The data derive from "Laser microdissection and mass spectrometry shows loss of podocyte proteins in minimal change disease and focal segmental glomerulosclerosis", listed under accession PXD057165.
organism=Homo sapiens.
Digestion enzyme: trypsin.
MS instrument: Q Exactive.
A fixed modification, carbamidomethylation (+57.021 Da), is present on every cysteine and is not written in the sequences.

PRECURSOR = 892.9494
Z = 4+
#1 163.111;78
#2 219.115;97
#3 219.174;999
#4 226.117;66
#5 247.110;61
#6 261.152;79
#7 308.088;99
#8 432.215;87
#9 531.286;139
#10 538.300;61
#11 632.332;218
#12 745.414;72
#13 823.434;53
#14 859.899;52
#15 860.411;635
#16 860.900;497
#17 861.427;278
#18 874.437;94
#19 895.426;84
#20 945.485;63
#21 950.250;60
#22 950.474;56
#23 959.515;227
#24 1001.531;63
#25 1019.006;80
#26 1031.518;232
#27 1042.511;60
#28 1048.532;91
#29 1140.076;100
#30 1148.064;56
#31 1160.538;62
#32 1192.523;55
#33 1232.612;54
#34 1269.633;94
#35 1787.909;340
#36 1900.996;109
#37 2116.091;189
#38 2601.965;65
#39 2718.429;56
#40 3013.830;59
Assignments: y(2) +NK 261.152, y(4) +GN 432.215, y(5) +V 531.286, y(6) +T 632.332, y(7) +L 745.414, y(9) +VD 959.515, y(22)^2 1269.633, b(3) +GPA 226.117, b(6) +AIQ 538.300, b(10) 1031.518
Call: GPAAIQKN(deam)YSPYYNTIDDLKDQIVDLTVGNNK, 65%; or GPAAIQKNYSPYYNTIDDLKDQ(deam)IVDLTVGNNK, 15%
The doubt is over which residue is modified.
Observed mass: 3567.768 Da